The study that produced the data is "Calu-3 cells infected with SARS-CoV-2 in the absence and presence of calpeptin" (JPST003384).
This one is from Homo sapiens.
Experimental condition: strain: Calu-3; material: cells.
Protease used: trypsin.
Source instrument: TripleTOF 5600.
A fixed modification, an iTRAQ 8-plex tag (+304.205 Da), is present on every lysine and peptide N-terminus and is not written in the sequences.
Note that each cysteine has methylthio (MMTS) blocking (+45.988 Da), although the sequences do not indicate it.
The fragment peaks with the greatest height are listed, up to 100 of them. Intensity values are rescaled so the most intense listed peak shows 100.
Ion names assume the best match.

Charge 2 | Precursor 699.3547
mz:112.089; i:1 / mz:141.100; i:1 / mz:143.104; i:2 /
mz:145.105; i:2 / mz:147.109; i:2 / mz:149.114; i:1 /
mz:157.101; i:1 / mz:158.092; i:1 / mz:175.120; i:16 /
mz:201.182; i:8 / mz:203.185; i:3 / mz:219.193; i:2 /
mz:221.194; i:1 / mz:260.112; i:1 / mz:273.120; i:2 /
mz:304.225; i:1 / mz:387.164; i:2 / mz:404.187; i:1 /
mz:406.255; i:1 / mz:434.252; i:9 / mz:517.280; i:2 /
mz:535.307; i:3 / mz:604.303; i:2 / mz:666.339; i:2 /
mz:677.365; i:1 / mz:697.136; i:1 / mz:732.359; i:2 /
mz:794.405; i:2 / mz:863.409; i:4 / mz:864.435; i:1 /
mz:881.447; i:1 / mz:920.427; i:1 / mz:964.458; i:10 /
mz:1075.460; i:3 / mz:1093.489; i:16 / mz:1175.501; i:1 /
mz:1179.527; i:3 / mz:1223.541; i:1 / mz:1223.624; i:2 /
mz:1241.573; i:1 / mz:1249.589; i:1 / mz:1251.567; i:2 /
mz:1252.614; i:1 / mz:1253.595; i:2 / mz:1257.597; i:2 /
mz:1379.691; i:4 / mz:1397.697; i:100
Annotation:
y1 +R: 175.120
y3 +ND: 404.187
y4 +L: 517.280
y5 +S: 604.303
y6 +Q: 732.359
y7 +M: 863.409
y8 +T: 964.458
b1 +E: 434.252
b2 +T: 535.307
b3 +M: 666.339
b4 +Q: 794.405
b5 +S: 881.447
y1-17: 158.092
y2-17: 273.120
y3-17: 387.164
a1: 406.255
precursor: 1397.697
imm R-17: 112.089
Possible sequences:
* ETMQSLNDR, almost certain
Modified residues: only the fixed ones | Formula: C49[13C]7H96N17[15N]O21S | Precursor error: +1.8 ppm | Explained intensity: 70% | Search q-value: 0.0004 | Observed mass: 1396.695 Da